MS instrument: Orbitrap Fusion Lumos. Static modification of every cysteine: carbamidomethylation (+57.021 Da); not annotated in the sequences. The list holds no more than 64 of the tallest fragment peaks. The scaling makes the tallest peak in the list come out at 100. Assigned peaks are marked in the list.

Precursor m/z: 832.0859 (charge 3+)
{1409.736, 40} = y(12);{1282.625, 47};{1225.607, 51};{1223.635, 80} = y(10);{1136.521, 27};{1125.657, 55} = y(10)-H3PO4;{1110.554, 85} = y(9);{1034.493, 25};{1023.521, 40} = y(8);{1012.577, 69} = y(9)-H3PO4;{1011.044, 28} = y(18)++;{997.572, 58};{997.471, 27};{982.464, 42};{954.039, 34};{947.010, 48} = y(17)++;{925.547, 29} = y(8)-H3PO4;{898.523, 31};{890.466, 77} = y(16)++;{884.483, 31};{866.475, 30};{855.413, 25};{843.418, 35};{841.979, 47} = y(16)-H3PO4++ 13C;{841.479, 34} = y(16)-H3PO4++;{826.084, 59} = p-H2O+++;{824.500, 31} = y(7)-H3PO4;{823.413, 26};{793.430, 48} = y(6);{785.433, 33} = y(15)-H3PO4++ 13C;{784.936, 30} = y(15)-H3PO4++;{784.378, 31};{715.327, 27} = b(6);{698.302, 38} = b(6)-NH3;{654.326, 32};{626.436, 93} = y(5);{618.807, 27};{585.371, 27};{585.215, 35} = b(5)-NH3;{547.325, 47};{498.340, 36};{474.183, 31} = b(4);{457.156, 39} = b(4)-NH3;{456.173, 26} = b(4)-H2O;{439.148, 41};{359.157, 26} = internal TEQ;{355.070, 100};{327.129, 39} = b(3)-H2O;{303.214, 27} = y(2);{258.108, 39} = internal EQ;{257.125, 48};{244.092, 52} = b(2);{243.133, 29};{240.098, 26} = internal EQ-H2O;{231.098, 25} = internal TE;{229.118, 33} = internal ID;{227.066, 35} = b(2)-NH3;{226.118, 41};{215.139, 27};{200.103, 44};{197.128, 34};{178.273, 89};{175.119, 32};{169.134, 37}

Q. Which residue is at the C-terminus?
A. Lysine, i.e. K.

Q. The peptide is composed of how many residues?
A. 22 amino acid residues.

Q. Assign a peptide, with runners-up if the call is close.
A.
1) QDTEQIIDAASVLSTES(ph)PLLRK (98%)

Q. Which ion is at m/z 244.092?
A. That's b(2) at m/z 244.092, in other words the first 2 residues (QD), charge 1+.

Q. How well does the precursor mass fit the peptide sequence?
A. Taking 832.0861 as the calculated m/z, the error equals -0.2 ppm.

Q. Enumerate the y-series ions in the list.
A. y2, y5, y6, y8, y9, y10, y12, y16, y17 and y18.

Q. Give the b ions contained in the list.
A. b2, b4 and b6.